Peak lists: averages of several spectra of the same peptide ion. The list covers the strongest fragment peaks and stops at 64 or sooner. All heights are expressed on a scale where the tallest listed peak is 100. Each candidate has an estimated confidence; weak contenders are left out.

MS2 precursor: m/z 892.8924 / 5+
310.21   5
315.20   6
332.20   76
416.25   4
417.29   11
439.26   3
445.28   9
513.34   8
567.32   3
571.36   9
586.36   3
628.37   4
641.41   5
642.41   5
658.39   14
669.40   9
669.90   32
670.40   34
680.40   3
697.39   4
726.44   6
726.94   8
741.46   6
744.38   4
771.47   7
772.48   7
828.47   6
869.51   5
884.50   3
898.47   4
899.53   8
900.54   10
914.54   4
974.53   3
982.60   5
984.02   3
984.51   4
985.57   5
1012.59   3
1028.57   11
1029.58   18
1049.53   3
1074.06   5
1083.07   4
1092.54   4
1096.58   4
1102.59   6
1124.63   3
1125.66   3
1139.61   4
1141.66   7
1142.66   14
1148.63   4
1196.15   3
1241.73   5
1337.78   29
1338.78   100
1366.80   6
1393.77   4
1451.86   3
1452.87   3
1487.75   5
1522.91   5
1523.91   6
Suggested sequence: TLVHLTQTKEELPQFNSPTILLAENIYPSTVLQLDPAVVK (prob. 90%)
Mods: none; Molecular formula: C204H331N49O62; Calculated mass: 4459.4254 Da; Intensity explained: 11%; Bonds covered: 11 of 39; Protein match: PEP-dependent dihydroxyacetone kinase, phosphoryl donor subunit DhaM (dhaM, P37349); Taxon: Escherichia coli; Residues whose order the peaks leave open: T1-L12, P13-S17, P18-T19, L22-Y27, P28-V31, P36-K40
Fragment matches:
310.21   5 [?]
315.20   6 [?]
332.20   76 [?]
416.25   4 [?]
417.29   11 [?]
439.26   3 [?]
445.28   9 [?]
513.34   8 [y_5]
567.32   3 [b_10-H2O^2]
571.36   9 [?]
586.36   3 [?]
628.37   4 [y_6]
641.41   5 [?]
642.41   5 [?]
658.39   14 [?]
669.40   9 [?]
669.90   32 [?]
670.40   34 [?]
680.40   3 [?]
697.39   4 [b_12^2]
726.44   6 [?]
726.94   8 [?]
741.46   6 [y_7]
744.38   4 [?]
771.47   7 [?]
772.48   7 [?]
828.47   6 [?]
869.51   5 [y_8]
884.50   3 [?]
898.47   4 [?]
899.53   8 [?]
900.54   10 [?]
914.54   4 [?]
974.53   3 [?]
982.60   5 [y_9]
984.02   3 [b_17^2]
984.51   4 [b_17^2 isotope]
985.57   5 [?]
1012.59   3 [?]
1028.57   11 [?]
1029.58   18 [?]
1049.53   3 [?]
1074.06   5 [b_19-H2O^2]
1083.07   4 [b_19^2]
1092.54   4 [?]
1096.58   4 [?]
1102.59   6 [?]
1124.63   3 [?]
1125.66   3 [?]
1139.61   4 [b_20^2]
1141.66   7 [?]
1142.66   14 [?]
1148.63   4 [?]
1196.15   3 [b_21^2]
1241.73   5 [?]
1337.78   29 [?]
1338.78   100 [?]
1366.80   6 [y_13]
1393.77   4 [b_12]
1451.86   3 [?]
1452.87   3 [?]
1487.75   5 [?]
1522.91   5 [?]
1523.91   6 [?]

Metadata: Organism of origin: Escherichia coli. Peptide fragmentation: HCD.